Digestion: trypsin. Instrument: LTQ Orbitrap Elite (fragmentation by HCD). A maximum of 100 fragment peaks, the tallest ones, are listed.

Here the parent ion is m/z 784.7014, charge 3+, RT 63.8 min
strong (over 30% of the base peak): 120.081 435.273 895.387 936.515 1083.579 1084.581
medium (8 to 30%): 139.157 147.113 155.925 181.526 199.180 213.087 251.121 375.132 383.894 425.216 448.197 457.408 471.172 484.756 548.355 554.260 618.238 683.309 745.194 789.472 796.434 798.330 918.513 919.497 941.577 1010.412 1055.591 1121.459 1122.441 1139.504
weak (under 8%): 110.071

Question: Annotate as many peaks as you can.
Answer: 147.113 (y1 +K), 425.216 (y3 +FM), 554.260 (y4 +E), 683.309 (y5 +E), 798.330 (y6 +D), 895.387 (y7 +P), 448.197 (y7²⁺), 1010.412 (y8 +D), 435.273 (b4), 548.355 (b5 +L), 936.515 (b9), 1083.579 (b10 +F), 1121.459 (y9-NH3), 789.472 (b8-H2O), 918.513 (b9-H2O), 199.180 (a2), 1055.591 (a10), 213.087 (int DP), 375.132 (int MQD), 471.172 (int PDEE), 618.238 (int PDEEF), 110.071 (Imm-H), 120.081 (Imm-F), 1084.581 (b10 isotope)

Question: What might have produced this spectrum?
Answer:
1) ILAHLTGTEFMQDPDEEFMK, probability 99%